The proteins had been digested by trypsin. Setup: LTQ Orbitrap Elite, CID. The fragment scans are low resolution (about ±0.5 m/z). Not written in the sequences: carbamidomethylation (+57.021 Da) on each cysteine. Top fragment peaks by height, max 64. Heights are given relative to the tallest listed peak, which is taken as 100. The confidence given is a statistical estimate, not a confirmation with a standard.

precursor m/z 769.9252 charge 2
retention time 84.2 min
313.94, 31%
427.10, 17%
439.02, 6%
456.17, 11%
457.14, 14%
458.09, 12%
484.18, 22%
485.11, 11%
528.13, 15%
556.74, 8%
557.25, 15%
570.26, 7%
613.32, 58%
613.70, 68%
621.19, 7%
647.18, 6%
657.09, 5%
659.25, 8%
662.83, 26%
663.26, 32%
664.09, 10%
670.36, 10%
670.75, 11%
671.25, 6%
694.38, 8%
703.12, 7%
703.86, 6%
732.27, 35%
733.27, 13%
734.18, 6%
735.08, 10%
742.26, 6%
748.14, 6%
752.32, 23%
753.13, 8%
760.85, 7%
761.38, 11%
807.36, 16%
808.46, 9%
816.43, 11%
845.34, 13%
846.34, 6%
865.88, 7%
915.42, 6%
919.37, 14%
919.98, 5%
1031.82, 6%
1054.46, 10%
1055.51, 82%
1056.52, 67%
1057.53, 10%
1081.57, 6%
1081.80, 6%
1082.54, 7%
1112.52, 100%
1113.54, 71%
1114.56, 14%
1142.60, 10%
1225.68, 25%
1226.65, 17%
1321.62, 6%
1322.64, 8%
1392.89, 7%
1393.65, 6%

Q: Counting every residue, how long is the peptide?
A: It has 15 residues.

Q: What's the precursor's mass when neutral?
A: (m/z − 1.00728) × 2 = 1537.836 Da.

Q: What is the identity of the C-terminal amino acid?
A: Lysine, K.

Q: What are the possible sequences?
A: DVVLGPLIDDNAVAK
Reliability: firm

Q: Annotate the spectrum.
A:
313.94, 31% b(3)
427.10, 17% b(4)
439.02, 6% ?
456.17, 11% a(5)
457.14, 14% ?
458.09, 12% ?
484.18, 22% b(5)
485.11, 11% ?
528.13, 15% y(10)++
556.74, 8% ?
557.25, 15% y(11)++
570.26, 7% ?
613.32, 58% ?
613.70, 68% y(12)++
621.19, 7% ?
647.18, 6% ?
657.09, 5% ?
659.25, 8% ?
662.83, 26% ?
663.26, 32% y(13)++
664.09, 10% ?
670.36, 10% ?
670.75, 11% ?
671.25, 6% ?
694.38, 8% b(7)
703.12, 7% ?
703.86, 6% ?
732.27, 35% y(7)
733.27, 13% y(7) 13C
734.18, 6% ?
735.08, 10% ?
742.26, 6% ?
748.14, 6% ?
752.32, 23% ?
753.13, 8% ?
760.85, 7% p-H2O++
761.38, 11% ?
807.36, 16% b(8)
808.46, 9% b(8) 13C
816.43, 11% ?
845.34, 13% y(8)
846.34, 6% y(8) 13C
865.88, 7% ?
915.42, 6% ?
919.37, 14% ?
919.98, 5% ?
1031.82, 6% ?
1054.46, 10% ?
1055.51, 82% y(10)
1056.52, 67% y(10) 13C
1057.53, 10% ?
1081.57, 6% ?
1081.80, 6% ?
1082.54, 7% ?
1112.52, 100% y(11)
1113.54, 71% y(11) 13C
1114.56, 14% ?
1142.60, 10% ?
1225.68, 25% y(12)
1226.65, 17% y(12) 13C
1321.62, 6% b(13)
1322.64, 8% ?
1392.89, 7% ?
1393.65, 6% ?

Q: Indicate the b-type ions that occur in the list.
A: b3, b4, b5, b7, b8 and b13.

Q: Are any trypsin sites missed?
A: None present.

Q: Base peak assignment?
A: m/z 1112.52 is y(11): the last 11 residues (GPLIDDNAVAK), charge 1+.

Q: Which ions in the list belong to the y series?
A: y7, y8, y10, y11, y12 and y13.